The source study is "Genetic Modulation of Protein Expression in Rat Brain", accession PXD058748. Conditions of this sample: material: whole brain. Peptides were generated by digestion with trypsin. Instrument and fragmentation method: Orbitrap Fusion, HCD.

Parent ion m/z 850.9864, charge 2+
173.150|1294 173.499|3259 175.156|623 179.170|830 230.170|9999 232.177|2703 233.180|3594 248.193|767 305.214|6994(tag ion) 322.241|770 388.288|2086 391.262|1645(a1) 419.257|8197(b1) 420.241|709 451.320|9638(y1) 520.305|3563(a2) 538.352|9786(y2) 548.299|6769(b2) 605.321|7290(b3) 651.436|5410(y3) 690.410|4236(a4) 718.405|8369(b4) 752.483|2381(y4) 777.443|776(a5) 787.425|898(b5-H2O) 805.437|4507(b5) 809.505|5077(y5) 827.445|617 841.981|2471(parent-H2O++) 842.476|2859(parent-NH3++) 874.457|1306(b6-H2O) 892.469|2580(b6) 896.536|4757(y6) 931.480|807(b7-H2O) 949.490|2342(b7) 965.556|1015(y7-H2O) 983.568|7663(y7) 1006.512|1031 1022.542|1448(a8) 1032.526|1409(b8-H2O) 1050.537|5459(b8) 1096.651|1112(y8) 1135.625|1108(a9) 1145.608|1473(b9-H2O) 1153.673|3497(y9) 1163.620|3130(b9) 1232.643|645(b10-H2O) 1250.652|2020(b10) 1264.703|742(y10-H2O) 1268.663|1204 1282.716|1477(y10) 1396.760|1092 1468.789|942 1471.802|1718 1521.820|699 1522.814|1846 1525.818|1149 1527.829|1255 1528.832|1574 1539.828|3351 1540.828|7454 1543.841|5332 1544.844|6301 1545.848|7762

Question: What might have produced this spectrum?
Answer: (tmtpro)-NEGLSSGTLSK(tmtpro)
Confidence: high
Other contenders: n/a

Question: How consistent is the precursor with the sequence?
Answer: Calculated m/z 850.9874 implies an error of -1.1 ppm.